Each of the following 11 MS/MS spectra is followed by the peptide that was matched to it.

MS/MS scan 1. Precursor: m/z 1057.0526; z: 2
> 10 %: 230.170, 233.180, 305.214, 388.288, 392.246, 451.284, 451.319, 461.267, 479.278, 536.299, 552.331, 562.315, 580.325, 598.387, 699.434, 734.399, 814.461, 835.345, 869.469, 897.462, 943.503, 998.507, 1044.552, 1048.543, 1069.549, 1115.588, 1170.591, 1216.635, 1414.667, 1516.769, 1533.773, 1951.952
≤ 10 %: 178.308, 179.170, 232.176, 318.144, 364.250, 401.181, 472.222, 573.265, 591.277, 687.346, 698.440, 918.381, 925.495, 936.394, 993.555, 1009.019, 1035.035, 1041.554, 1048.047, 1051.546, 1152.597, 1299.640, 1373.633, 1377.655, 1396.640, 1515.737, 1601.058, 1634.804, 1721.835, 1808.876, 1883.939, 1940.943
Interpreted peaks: 451.32 (y1 +K(tmtpro)); 598.39 (y2 +F); 699.43 (y3 +T); 814.46 (y4 +D); 943.50 (y5 +E); 1044.55 (y6 +T); 1115.59 (y7 +A); 1216.64 (y8 +T); 1533.77 (y11 +PGY); 392.25 (b1 +(tmtpro)-S); 479.28 (b2 +S); 580.33 (b3 +T); 734.40 (b5 +PG); 897.46 (b6 +Y); 998.51 (b7 +T); 1069.55 (b8 +A); 1170.59 (b9 +T); 1299.64 (b10 +E); 1414.67 (b11 +D); 925.50 (y5-H2O); 461.27 (b2-H2O); 562.32 (b3-H2O); 1396.64 (b11-H2O); 364.25 (a1); 451.28 (a2); 552.33 (a3); 869.47 (a6); 1041.55 (a8); 1048.05 (precursor-H2O++); 1048.54 (precursor-NH3++); 318.14 (int PGY); 591.28 (int PGYTAT); 305.21 (cleaved tag)
Best match: (tmtpro)-SSTPGYTATEDTFK(tmtpro) [high]
Molecular formula: C81[13C]14H147N17[15N]4O32
Share of listed intensity explained: 75%
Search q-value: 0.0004
Order not shown by the fragments: P4-G5

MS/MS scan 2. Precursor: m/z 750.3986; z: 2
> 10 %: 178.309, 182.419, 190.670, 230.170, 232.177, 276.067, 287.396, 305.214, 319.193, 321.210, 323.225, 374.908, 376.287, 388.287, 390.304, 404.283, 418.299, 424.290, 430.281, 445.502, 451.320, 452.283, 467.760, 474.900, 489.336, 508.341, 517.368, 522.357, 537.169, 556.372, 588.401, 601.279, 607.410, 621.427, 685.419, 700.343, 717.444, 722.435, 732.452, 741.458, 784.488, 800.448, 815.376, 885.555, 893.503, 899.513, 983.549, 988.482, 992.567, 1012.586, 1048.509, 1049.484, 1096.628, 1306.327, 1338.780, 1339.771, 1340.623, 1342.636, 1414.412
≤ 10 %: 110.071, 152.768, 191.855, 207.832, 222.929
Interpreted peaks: 451.32 (y1 +K[+304.2071]); 522.36 (y2 +A); 685.42 (y3 +Y); 800.45 (y4 +D); 899.51 (y5 +V); 1048.51 (y6 +C[+45.9877]); 452.28 (b1 +[+304.2071]-F); 601.28 (b2 +C[+45.9877]); 700.34 (b3 +V); 815.38 (b4 +D); 1049.48 (b6 +YA); 424.29 (a1); 305.21 (cleaved tag)
Best match: [+304.2071]-FC[+45.9877]VDYAK[+304.2071] [fairly high]

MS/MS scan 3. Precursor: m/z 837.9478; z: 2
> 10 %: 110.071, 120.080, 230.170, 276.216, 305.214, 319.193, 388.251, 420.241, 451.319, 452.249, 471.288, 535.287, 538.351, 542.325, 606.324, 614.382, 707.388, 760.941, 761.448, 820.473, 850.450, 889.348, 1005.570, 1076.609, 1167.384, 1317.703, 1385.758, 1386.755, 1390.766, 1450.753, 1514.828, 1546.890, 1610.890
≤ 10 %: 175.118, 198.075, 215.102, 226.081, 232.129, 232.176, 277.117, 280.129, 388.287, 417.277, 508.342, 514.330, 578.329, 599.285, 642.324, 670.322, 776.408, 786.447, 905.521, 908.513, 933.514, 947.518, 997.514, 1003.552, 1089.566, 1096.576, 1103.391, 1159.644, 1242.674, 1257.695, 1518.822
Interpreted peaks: 451.32 (y1 +K(tmtpro)); 614.38 (y2 +Y); 761.45 (y3 +F); 908.51 (y4 +F); 1005.57 (y5 +P); 1076.61 (y6 +A); 452.25 (b1 +(tmtpro)-M(ox)); 599.29 (b2 +M(ox)); 670.32 (b3 +A); 1159.64 (y7-CH4SO); 535.29 (b2-CH4SO); 606.32 (b3-CH4SO); 997.51 (b6-CH4SO); 642.32 (a3); 120.08 (imm(F)); 305.21 (cleaved tag)
Best match: (tmtpro)-M(ox)M(ox)APFFYK(tmtpro) [high]
Molecular formula: C67[13C]14H121N11[15N]4O18S2
Share of listed intensity explained: 36%
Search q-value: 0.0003
Order not shown by the fragments: none

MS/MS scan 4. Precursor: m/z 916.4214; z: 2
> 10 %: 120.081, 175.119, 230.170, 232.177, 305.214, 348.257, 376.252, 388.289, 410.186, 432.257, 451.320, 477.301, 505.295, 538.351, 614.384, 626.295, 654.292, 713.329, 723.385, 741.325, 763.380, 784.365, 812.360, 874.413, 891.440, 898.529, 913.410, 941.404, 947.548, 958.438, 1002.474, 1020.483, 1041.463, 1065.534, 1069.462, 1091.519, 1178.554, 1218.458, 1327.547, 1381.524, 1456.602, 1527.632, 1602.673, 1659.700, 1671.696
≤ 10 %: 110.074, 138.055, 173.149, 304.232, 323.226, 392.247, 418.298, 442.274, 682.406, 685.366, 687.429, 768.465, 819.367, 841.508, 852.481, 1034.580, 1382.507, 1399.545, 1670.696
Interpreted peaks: 451.32 (y1 +K[+304.2071]); 614.38 (y2 +Y); 763.38 (y3 +C[+45.9877]); 891.44 (y4 +Q); 1020.48 (y5 +E); 1091.52 (y6 +A); 1178.55 (y7 +S); 1327.55 (y8 +C[+45.9877]); 1456.60 (y9 +E); 376.25 (b1 +[+304.2071]-A); 505.30 (b2 +E); 654.29 (b3 +C[+45.9877]); 741.33 (b4 +S); 812.36 (b5 +A); 941.40 (b6 +E); 1069.46 (b7 +Q); 1218.46 (b8 +C[+45.9877]); 1381.52 (b9 +Y); 874.41 (y4-NH3); 1002.47 (y5-H2O); 348.26 (a1); 477.30 (a2); 626.30 (a3); 713.33 (a4); 784.37 (a5); 913.41 (a6); 1041.46 (a7); 305.21 (cleaved tag)
Best match: [+304.2071]-AEC[+45.9877]SAEQC[+45.9877]YK[+304.2071] [fairly high]

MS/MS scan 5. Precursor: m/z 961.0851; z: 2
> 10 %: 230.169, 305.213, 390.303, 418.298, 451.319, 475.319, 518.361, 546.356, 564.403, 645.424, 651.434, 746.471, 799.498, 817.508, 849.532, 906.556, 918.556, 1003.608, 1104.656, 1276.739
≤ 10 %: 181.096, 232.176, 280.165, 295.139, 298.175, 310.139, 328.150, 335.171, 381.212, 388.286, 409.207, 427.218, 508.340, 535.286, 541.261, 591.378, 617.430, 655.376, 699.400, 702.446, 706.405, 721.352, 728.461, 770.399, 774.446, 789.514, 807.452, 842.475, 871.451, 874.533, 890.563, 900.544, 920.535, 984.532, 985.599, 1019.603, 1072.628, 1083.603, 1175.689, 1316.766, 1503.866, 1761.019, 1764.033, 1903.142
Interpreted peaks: 451.32 (y1 +K(tmtpro)); 564.40 (y2 +L); 651.43 (y3 +S); 849.53 (y5 +PT); 906.56 (y6 +G); 1003.61 (y7 +P); 1104.66 (y8 +T); 1175.69 (y9 +A); 1276.74 (y10 +T); 1503.87 (y13 +GAV); 418.30 (b1 +(tmtpro)-L); 475.32 (b2 +G); 546.36 (b3 +A); 645.42 (b4 +V); 746.47 (b5 +T); 817.51 (b6 +A); 918.56 (b7 +T); 1072.63 (b9 +PG); 985.60 (y7-H2O); 728.46 (b5-H2O); 799.50 (b6-H2O); 900.54 (b7-H2O); 390.30 (a1); 518.36 (a3); 617.43 (a4); 789.51 (a6); 890.56 (a7); 305.21 (cleaved tag)
Best match: (tmtpro)-LGAVTATPGPTSLK(tmtpro) [high]
Molecular formula: C74[13C]14H151N17[15N]4O25
Share of listed intensity explained: 75%
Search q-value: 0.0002
Order not shown by the fragments: P10-T11

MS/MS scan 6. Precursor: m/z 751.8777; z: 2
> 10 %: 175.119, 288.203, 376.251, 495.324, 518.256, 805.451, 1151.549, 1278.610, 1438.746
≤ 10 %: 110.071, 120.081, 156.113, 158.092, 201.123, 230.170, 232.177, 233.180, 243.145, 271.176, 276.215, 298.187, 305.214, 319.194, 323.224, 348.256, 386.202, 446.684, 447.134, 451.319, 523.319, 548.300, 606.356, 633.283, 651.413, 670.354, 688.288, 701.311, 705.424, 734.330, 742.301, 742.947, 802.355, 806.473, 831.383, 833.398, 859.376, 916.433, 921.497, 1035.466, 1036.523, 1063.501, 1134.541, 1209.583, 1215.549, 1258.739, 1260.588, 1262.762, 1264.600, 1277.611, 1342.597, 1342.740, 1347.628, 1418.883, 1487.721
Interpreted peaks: 175.12 (y1 +R); 288.20 (y2 +I); 518.26 (y4 +DD); 633.28 (y5 +D); 734.33 (y6 +T); 833.40 (y7 +V); 376.25 (b1 +(tmtpro)-A); 523.32 (b2 +F); 670.35 (b3 +M(ox)); 1215.55 (b8); 158.09 (y1-NH3); 271.18 (y2-NH3); 386.20 (y3-NH3); 916.43 (y8-CH4SO); 1063.50 (y9-CH4SO); 606.36 (b3-CH4SO); 705.42 (b4-CH4SO); 806.47 (b5-CH4SO); 921.50 (b6-CH4SO); 1036.52 (b7-CH4SO); 1151.55 (b8-CH4SO); 348.26 (a1); 495.32 (a2); 201.12 (int VT); 447.13 (int TDDD); 120.08 (imm(F)); 305.21 (cleaved tag)
Best match: (tmtpro)-AFM(ox)VTDDDIR [high]
Molecular formula: C58[13C]7H104N14[15N]2O22S
Share of listed intensity explained: 62%
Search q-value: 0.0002
Order not shown by the fragments: none

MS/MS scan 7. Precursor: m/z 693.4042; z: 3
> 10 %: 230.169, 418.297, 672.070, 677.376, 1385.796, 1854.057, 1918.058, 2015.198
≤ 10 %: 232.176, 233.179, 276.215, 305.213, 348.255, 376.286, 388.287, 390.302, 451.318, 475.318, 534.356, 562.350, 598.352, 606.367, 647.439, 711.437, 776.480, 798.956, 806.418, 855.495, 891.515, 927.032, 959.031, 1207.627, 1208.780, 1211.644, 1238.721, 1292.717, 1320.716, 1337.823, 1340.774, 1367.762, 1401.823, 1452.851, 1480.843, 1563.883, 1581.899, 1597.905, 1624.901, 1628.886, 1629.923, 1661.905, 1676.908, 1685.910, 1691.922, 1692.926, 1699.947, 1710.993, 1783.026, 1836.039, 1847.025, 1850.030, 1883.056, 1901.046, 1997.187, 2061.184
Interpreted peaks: 451.32 (y1 +K(tmtpro)); 598.35 (y2 +M(ox)); 711.44 (y3 +I); 1401.82 (y6 +EK(tmtpro)E); 418.30 (b1 +(tmtpro)-L); 475.32 (b2 +G); 562.35 (b3 +S); 677.38 (b4 +D); 806.42 (b5 +E); 1238.72 (b6 +K(tmtpro)); 1367.76 (b7 +E); 1480.84 (b8 +I); 647.44 (y3-CH4SO); 776.48 (y4-CH4SO); 1208.78 (y5-CH4SO); 1337.82 (y6-CH4SO); 1563.88 (b9-CH4SO); 390.30 (a1); 534.36 (a3); 1452.85 (a8); 672.07 (precursor-CH4SO+++); 305.21 (cleaved tag)
Best match: (tmtpro)-LGSDEK(tmtpro)EIM(ox)K(tmtpro) [high]
Molecular formula: C72[13C]21H159N15[15N]6O28S
Share of listed intensity explained: 34%
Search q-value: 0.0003
Order not shown by the fragments: none

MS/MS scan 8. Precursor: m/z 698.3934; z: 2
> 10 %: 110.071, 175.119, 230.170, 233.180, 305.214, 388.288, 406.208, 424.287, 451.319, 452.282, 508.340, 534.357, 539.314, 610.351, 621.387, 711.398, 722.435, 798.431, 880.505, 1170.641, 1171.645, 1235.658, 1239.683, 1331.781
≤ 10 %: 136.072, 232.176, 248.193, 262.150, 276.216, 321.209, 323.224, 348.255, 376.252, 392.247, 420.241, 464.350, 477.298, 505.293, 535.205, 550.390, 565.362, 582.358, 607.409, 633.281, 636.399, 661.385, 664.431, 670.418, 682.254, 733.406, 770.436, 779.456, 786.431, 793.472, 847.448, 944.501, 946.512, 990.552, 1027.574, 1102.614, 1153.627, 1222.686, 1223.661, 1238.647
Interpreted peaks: 451.32 (y1 +K(tmtpro)); 786.43 (y4 +TSM(ox)); 944.50 (y6 +SA); 452.28 (b1 +(tmtpro)-F); 539.31 (b2 +S); 610.35 (b3 +A); 711.40 (b4 +T); 798.43 (b5 +S); 534.36 (y2-CH4SO); 621.39 (y3-CH4SO); 722.44 (y4-CH4SO); 793.47 (y5-CH4SO); 880.51 (y6-CH4SO); 424.29 (a1); 582.36 (a3); 770.44 (a5); 305.21 (cleaved tag)
Best match: (tmtpro)-FSATSM(ox)K(tmtpro) [high]
Molecular formula: C49[13C]14H104N10[15N]4O18S
Share of listed intensity explained: 36%
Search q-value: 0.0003
Order not shown by the fragments: none

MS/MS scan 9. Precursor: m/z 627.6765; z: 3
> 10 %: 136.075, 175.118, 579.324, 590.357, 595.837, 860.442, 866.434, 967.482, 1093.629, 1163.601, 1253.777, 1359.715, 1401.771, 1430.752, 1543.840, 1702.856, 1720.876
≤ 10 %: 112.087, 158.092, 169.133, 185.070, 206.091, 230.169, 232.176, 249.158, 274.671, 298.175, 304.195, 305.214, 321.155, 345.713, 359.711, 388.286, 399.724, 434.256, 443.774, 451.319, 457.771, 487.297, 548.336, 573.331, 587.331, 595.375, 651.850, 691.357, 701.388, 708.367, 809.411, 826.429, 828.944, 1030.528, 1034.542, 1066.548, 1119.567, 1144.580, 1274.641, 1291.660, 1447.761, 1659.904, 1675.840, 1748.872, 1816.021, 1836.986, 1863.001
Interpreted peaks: 175.12 (y1 +R); 579.32 (y5); 708.37 (y6 +E); 809.41 (y7 +T); 866.43 (y8 +G); 967.48 (y9 +T); 1066.55 (y10 +V); 1163.60 (y11 +P); 1291.66 (y12 +Q); 1447.76 (y13 +R); 434.26 (b1 +(tmtpro)-E); 590.36 (b2 +R); 359.71 (b3++ +Q); 457.77 (b5++ +PV); 587.33 (b8++ +TGT); 651.85 (b9++ +E); 1359.72 (b10 +G); 1430.75 (b11 +A); 1543.84 (b12 +L); 158.09 (y1-NH3); 321.16 (y2-NH3); 1274.64 (y12-NH3); 573.33 (b2-NH3); 701.39 (b3-NH3); 399.72 (b4-NH3++); 298.18 (int PVT); 112.09 (imm(R-NH3)); 136.08 (imm(Y)); 305.21 (cleaved tag)
Best match: (tmtpro)-ERQPVTGTEGALYR [high]
Molecular formula: C75[13C]7H134N22[15N]2O26
Share of listed intensity explained: 49%
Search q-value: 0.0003
Order not shown by the fragments: none

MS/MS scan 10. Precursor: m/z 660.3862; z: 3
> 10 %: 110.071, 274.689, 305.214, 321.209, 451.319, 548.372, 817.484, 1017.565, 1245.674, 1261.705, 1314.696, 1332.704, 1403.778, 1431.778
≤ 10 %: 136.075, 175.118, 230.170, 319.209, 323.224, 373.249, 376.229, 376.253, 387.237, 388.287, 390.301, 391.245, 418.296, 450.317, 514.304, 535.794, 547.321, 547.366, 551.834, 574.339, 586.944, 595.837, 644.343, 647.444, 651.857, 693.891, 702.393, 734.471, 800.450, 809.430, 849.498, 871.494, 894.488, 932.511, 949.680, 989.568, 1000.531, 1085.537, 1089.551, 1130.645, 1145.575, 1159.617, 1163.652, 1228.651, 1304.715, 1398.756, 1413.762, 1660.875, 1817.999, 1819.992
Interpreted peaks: 451.32 (y1 +K(tmtpro)); 548.37 (y2 +P); 274.69 (y2++); 647.44 (y3 +V); 734.47 (y4 +S); 849.50 (y5 +D); 817.48 (b4); 1017.57 (b6 +AE); 1130.65 (b7 +L); 1245.67 (b8 +D); 1332.70 (b9 +S); 1431.78 (b10 +V); 800.45 (b4-NH3); 871.49 (b5-NH3); 1000.53 (b6-NH3); 1228.65 (b8-NH3); 1314.70 (b9-H2O); 1413.76 (b10-H2O); 989.57 (a6); 1304.72 (a9); 1403.78 (a10); 305.21 (cleaved tag)
Best match: (tmtpro)-RLQDAELDSVPK(tmtpro) [high]
Molecular formula: C74[13C]14H149N19[15N]4O27
Share of listed intensity explained: 66%
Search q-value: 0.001
Order not shown by the fragments: R1-D4, A5-E6

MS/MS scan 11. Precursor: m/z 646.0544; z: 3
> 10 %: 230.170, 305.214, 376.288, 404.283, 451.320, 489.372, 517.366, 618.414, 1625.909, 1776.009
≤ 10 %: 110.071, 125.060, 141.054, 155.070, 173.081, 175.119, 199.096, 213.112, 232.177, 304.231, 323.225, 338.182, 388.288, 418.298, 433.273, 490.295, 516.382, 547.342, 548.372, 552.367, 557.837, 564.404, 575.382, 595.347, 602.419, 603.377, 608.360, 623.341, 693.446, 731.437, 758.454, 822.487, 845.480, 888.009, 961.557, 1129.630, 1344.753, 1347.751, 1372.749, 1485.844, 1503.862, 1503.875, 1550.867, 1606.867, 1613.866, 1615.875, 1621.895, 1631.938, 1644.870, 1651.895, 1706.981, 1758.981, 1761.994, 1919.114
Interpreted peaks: 451.32 (y1 +K(tmtpro)); 564.40 (y2 +I); 693.45 (y3 +E); 822.49 (y4 +E); 1503.88 (y10); 433.27 (b1 +(tmtpro)-Q); 490.30 (b2 +G); 603.38 (b3 +L); 731.44 (b4 +Q); 845.48 (b5 +N); 557.84 (b7++ +LR); 1372.75 (b9 +EE); 1485.84 (b10 +I); 961.56 (y5-NH3); 575.38 (a3); 1344.75 (a9); 305.21 (cleaved tag)
Best match: (tmtpro)-QGLQNLREEIK(tmtpro) [fairly high]
Molecular formula: C72[13C]14H148N20[15N]4O25
Share of listed intensity explained: 16%
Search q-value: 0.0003
Order not shown by the fragments: L6-R7

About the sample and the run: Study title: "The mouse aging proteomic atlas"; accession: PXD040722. Taxon: Mus musculus. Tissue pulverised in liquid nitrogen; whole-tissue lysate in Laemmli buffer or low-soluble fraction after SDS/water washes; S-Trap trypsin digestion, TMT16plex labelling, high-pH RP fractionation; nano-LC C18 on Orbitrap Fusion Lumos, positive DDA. Protease used: trypsin. The experiment used Orbitrap Fusion Lumos as its mass spectrometer.